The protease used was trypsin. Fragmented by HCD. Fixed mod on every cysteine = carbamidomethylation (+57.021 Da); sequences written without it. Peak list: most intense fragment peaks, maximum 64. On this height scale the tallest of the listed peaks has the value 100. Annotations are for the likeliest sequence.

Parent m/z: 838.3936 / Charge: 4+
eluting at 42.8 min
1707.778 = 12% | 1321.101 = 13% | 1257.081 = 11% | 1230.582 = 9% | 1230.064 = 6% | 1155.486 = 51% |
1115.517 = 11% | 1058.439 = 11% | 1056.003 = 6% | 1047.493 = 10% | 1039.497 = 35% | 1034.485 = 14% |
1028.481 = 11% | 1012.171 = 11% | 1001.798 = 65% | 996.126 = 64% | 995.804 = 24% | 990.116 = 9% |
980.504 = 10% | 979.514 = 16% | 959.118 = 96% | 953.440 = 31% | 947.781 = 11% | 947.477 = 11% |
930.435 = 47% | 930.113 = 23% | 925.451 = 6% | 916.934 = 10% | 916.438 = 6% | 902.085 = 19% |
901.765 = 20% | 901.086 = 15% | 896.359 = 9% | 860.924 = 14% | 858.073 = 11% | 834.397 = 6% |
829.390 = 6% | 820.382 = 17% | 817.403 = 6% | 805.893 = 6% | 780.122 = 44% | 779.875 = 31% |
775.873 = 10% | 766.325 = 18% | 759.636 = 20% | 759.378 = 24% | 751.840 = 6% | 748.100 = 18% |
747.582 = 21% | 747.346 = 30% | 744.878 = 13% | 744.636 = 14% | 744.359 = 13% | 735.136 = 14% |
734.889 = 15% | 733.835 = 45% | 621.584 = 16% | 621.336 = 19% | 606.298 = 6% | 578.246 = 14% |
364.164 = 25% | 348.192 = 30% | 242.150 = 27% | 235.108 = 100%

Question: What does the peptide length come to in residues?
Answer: A total of 28 residues.

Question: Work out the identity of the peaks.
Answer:
* 235.108 = b2
* 242.150 = int IQ
* 348.192 = b3
* 364.164 = y3
* 578.246 = y9 2+
* 606.298 = y5
* 766.325 = y6
* 779.875 = y26 4+
* 780.122 = y26 4+ isotope
* 820.382 = y20 3+
* 858.073 = y21 3+
* 901.086 = y22 3+
* 930.113 = y23 3+
* 953.440 = b24 3+
* 959.118 = y24 3+
* 1001.798 = y25 3+
* 1034.485 = b18 2+
* 1039.497 = y26 3+
* 1058.439 = y8
* 1115.517 = y18 2+
* 1155.486 = y9
* 1230.064 = y20 2+
* 1707.778 = y14

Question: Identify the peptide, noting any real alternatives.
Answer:
  SFIQSSELTQHQRTHTGEKPYECLECGK: near certain, 99%